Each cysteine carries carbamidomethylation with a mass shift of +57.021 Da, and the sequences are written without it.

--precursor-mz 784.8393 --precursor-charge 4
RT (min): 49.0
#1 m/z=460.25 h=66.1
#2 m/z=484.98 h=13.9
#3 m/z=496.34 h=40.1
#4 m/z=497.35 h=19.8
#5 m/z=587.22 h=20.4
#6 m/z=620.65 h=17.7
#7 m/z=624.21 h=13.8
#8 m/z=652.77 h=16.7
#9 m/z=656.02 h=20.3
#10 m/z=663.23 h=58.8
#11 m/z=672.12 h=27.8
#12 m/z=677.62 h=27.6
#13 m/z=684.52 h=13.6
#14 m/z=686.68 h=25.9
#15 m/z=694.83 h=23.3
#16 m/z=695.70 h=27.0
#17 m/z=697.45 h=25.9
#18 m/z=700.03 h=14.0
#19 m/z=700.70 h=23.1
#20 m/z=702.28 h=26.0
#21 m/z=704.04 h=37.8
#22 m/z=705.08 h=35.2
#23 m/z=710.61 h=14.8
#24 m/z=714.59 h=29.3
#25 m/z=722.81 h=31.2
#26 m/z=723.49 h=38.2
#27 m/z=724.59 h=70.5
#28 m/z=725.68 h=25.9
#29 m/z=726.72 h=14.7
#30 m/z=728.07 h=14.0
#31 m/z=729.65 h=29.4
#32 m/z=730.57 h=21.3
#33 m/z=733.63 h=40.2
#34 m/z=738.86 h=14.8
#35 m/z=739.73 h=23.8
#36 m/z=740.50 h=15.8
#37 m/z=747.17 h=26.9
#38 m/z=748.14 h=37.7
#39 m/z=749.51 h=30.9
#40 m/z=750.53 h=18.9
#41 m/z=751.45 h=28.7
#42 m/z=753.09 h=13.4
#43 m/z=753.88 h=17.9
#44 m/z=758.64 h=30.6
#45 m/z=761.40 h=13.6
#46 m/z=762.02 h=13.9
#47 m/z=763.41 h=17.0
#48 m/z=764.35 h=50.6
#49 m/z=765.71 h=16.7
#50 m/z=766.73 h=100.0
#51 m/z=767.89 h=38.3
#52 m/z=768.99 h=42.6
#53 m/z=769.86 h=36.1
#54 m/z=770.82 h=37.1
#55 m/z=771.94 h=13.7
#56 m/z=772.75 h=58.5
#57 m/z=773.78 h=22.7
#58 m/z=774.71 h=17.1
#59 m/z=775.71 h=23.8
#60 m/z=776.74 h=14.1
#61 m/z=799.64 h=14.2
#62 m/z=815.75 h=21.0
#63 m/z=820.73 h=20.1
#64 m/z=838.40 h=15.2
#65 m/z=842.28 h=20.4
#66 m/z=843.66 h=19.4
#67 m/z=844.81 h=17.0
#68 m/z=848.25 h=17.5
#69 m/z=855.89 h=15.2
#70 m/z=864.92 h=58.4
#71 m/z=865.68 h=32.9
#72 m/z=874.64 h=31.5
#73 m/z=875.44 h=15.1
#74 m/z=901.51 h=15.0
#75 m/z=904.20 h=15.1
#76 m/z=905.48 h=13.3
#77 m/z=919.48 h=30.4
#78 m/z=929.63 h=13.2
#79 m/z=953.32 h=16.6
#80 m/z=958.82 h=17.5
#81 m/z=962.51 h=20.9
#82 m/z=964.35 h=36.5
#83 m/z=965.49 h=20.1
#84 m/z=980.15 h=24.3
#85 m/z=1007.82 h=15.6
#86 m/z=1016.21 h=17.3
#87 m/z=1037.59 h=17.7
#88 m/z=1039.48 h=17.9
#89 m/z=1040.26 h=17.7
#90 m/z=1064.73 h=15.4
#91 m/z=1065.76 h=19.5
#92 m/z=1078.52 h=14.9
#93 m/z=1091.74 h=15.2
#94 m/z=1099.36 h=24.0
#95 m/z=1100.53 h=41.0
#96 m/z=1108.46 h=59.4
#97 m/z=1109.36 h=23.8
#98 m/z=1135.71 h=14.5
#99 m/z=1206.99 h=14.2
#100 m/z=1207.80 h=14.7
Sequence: SDEYN[Deamidated]SHDEYTCQVAQGSGSPVVQSFSR at M+1, probability 40% or SDEYNSHDEYTCQVAQ[Deamidated]GSGSPVVQSFSR at M+1, probability 15% or SDEYN[Deamidated]SHDEYTCQVAQ[Deamidated]GSGSPVVQSFSR, probability 15% or SDEYNSHDEYTCQ[Deamidated]VAQ[Deamidated]GSGSPVVQSFSR, probability 10%
Peak annotations for the first candidate: 496.34 y4, 723.49 y6, 704.04 y14(2+), 919.48 y8, 1207.80 y12, 1206.99 b22(2+), 624.21 y5

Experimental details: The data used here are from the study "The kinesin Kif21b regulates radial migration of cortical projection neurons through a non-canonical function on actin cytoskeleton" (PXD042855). Sample origin: Mus musculus. Sample conditions: material: brain cortex; time: embryonic day 18. Digestion protease: trypsin. Spectra were acquired by CID fragmentation; the instrument was Orbitrap Exploris 480. Low-resolution MS/MS; allow 0.5 m/z on fragment masses.